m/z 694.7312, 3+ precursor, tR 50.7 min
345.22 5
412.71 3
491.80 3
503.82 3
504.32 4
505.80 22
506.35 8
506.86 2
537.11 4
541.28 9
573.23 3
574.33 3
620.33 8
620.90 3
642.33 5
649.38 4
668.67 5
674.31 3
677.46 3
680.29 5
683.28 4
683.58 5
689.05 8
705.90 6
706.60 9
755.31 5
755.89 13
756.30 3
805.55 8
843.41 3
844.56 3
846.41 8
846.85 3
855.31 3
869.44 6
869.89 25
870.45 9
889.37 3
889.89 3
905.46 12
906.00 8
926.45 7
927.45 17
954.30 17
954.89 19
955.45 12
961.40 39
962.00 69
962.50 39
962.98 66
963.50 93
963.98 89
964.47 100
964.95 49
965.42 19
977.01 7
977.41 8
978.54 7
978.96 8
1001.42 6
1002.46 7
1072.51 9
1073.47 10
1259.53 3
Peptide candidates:
* [TMTpro]-SK[TMTpro]GEAGTGNVVEAVR (prob. 0.90)
Chemical formula: C76[13C]14H154N22[15N]4O29; Theoretical neutral mass: 2081.1726 Da; Precursor mass error: -0.4 ppm; Matched intensity: 17%; Backbone bonds with an ion: 8 of 14; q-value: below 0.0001; Protein: Pyridoxal 5'-phosphate synthase subunit PdxS (pdxS, A0ABY3WQT4); Residues: 162-176; Protein's organism: Streptomyces formicae
Peak assignments: 869.89 [b12^2]; 505.80 [b4^2]; 954.89 [b14^2]; 927.45 [y9-NH3]; 755.89 [b10^2]; 905.46 [b13^2]; 1072.51 [y11]; 541.28 [b5^2]; 689.05 [parent-H2O^3]; 620.33 [b7^2]; 705.90 [b9^2]; 1001.42 [y10]; 345.22 [y3]; 843.41 [y8]; 573.23 [y5]

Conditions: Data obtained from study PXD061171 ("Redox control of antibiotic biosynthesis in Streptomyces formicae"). Sampled organism(s): Streptomyces formicae. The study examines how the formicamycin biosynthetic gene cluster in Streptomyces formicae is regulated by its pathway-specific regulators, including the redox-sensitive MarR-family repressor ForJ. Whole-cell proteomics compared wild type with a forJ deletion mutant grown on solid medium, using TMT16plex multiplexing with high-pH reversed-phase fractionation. Experimental condition: material: whole-cell biomass; medium: SFM agar; time: 5 days growth. Protease for the digest: trypsin. The instrument in this experiment was Orbitrap Eclipse; ions were fragmented by CID. Expect fragment mass errors of up to 0.5 m/z.